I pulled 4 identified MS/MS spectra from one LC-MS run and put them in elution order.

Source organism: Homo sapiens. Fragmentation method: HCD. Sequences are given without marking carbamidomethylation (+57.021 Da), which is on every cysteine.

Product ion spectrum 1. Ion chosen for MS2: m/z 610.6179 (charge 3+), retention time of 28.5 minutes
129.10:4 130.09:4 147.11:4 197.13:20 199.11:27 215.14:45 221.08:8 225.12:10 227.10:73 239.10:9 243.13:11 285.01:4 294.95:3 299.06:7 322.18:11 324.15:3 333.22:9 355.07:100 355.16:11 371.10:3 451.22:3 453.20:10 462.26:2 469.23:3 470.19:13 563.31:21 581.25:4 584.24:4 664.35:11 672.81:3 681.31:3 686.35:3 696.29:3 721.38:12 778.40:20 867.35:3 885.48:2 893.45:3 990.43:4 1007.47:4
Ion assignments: a2 = 215.14, y5 = 563.31, y8 = 778.40, internal-PEQD = 470.19, y7 = 721.38, internal-PEQ = 355.16, b2 = 243.13, b3-H2O = 322.18, y6 = 664.35, internal-PEPE = 453.20, b2-H2O = 225.12, y3 = 333.22, y1-H2O = 129.10, y10 = 1007.47, y1 = 147.11, y1-NH3 = 130.09, b4 = 469.23, y13²⁺ = 681.31, internal-PEP = 324.15, internal-PEPEQD = 696.29, b4-H2O = 451.22, y4 = 462.26
First choice: ELPEPEQDNGGTTESVK
Estimated probability: 99%
Neutral mass: 1828.832 Da

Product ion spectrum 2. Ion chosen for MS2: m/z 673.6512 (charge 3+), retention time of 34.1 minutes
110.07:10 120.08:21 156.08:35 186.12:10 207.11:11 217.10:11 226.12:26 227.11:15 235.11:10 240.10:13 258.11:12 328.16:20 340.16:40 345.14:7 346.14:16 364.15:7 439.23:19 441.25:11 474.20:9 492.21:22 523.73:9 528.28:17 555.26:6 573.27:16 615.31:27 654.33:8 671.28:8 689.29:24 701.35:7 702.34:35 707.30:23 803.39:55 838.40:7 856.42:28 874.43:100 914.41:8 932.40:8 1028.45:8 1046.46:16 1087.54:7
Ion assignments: y9 = 874.43, y8 = 803.39, internal-PQN = 340.16, y1 = 156.08, y7 = 702.34, y9-H2O = 856.42, y6 = 615.31, internal-PQ = 226.12, b7-H2O = 689.29, b7 = 707.30, b4 = 492.21, imm(F) = 120.08, y3 = 328.16, internal-PQNV = 439.23, y5 = 528.28, b3-H2O = 346.14, b10 = 1046.46, y2 = 227.11, internal-EQ-H2O = 240.10, internal-EQ = 258.11, b2-H2O = 217.10, a2 = 207.11, b2 = 235.11, imm(H) = 110.07, b4-H2O = 474.20, b9-H2O = 914.41, b10-H2O = 1028.45, internal-SEQ = 345.14, b3 = 364.15, y11 = 1087.54
First choice: FSEQGGTPQNVATSSSLTAH
Estimated probability: 99%
Neutral mass: 2017.932 Da

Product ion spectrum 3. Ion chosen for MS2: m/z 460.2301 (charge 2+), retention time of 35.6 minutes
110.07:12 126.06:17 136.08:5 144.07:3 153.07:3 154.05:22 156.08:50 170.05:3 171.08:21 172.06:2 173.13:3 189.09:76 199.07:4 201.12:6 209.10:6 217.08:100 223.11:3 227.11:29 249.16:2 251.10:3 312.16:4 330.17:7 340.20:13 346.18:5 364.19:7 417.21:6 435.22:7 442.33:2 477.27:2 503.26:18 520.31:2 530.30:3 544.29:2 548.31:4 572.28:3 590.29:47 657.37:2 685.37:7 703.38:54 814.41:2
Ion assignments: b2 = 217.08, a2 = 189.09, y6 = 703.38, y1 = 156.08, y5 = 590.29, y2 = 227.11, y4 = 503.26, y3 = 340.20, imm(H) = 110.07, internal-LSY = 364.19, y6-H2O = 685.37, b3 = 330.17, internal-SYLA = 435.22, internal-LS = 201.12, y2-H2O = 209.10, imm(Y) = 136.08, internal-LSY-H2O = 346.18, b3-H2O = 312.16, b2-H2O = 199.07, internal-SY = 251.10, y5-H2O = 572.28, internal-SY-CO = 223.11, internal-LS-CO = 173.13, internal-LSYL = 477.27, y7-H2O = 814.41
First choice: SELSYLAH
Estimated probability: 99%
Neutral mass: 918.446 Da

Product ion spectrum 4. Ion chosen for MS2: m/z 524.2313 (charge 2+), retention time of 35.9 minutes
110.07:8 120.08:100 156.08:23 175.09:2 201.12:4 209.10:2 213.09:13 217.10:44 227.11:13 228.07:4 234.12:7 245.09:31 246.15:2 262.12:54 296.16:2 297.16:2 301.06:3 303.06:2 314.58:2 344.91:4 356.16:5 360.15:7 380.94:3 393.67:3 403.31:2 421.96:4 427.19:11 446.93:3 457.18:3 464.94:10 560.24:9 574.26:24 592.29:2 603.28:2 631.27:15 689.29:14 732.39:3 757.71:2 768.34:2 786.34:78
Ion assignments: imm(F) = 120.08, y7 = 786.34, b2 = 262.12, b2-NH3 = 245.09, y5 = 574.26, y1 = 156.08, internal-PDFAEA = 631.27, y6 = 689.29, y2 = 227.11, internal-PD = 213.09, y4 = 427.19, internal-PDFAE = 560.24, imm(H) = 110.07, internal-PDF = 360.15, a2 = 234.12, y3 = 356.16, y7²⁺ = 393.67, b4-NH3 = 457.18, y2-H2O = 209.10
First choice: FNPDFAEAH
Estimated probability: 99%
Neutral mass: 1046.448 Da